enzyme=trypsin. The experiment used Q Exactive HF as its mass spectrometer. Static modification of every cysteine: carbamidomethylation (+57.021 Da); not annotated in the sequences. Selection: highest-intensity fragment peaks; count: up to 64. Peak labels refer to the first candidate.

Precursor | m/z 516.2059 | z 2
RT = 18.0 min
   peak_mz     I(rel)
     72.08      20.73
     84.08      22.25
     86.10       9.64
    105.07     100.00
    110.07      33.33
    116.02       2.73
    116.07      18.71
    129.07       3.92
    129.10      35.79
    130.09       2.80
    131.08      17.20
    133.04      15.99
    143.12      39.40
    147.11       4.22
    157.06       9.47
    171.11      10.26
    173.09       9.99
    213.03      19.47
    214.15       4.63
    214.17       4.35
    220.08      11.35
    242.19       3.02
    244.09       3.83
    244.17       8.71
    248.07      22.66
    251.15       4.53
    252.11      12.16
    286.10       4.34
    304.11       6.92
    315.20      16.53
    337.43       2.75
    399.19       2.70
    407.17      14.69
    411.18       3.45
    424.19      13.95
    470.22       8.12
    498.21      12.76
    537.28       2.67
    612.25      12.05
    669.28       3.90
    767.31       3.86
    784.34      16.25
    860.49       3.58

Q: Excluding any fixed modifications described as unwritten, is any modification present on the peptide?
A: No, none.

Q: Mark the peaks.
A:
86.10 Imm-L/I
110.07 Imm-H
116.07 y1
133.04 Imm-C(cam)
173.09 y2
220.08 a2
248.07 b2
407.17 y4-17
411.18 internal-CLH
424.19 y4
498.21 internal-SCLH
537.28 y5
767.31 y7-17
784.34 y7

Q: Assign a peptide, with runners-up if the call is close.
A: SCSCLHNGP
Assignment confidence: 0.98

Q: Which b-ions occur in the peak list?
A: b2.

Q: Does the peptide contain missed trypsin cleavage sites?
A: The peptide contains none.

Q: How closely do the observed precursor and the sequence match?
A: Since the calculated m/z is 516.2053, the error works out to +1.2 ppm.